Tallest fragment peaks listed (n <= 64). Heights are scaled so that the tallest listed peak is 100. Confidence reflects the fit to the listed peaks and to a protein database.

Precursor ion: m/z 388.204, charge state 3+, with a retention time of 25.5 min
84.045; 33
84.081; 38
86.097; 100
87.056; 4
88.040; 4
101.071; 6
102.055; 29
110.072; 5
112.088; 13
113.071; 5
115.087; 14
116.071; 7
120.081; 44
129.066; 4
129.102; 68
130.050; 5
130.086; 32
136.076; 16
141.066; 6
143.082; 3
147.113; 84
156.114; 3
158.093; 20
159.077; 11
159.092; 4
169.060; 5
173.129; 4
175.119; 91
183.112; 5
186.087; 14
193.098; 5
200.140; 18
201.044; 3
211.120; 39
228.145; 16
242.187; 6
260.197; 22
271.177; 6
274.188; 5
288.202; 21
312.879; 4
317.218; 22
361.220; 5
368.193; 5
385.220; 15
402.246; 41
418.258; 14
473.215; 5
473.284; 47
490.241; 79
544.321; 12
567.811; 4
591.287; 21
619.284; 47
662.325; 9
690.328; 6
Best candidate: ARFDEAANIR
ID confidence: firm
Competing matches: nothing close
Mods: none | Cleavages seen: 7 of 9 | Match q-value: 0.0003
Identified fragments: Imm-E-H2O at 84.045, Imm-L/I at 86.097, Imm-N at 87.056, Imm-D at 88.040, Imm-E at 102.055, Imm-R-NH3 at 112.088, AA-CO internal at 115.087, Imm-F at 120.081, AA internal at 143.082, y1-NH3 at 158.093, y1 at 175.119, AN internal at 186.087, b2-NH3 at 211.120, b2 at 228.145, y2-NH3 at 271.177, y2 at 288.202, y3-NH3 at 385.220, y3 at 402.246, b4-NH3 at 473.215, y4 at 473.284, b4 at 490.241, y5 at 544.321, a5 at 591.287, b5 at 619.284, a6 at 662.325, b6 at 690.328

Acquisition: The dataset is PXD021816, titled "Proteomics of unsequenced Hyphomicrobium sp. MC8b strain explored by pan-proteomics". Derived from Hyphomicrobium sp. MC8b. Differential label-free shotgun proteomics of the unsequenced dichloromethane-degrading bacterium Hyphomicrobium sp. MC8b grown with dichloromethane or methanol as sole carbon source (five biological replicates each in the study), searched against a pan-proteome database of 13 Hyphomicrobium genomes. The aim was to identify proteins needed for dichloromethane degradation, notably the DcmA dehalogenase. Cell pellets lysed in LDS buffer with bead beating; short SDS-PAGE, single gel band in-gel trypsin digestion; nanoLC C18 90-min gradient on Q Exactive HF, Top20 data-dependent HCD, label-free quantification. Conditions of this sample: strain: MC8b; material: cells; medium: mineral minimal medium; time: exponential phase; genome: PRJEB40967. Proteins were cut into peptides with trypsin. Acquired on Q Exactive HF.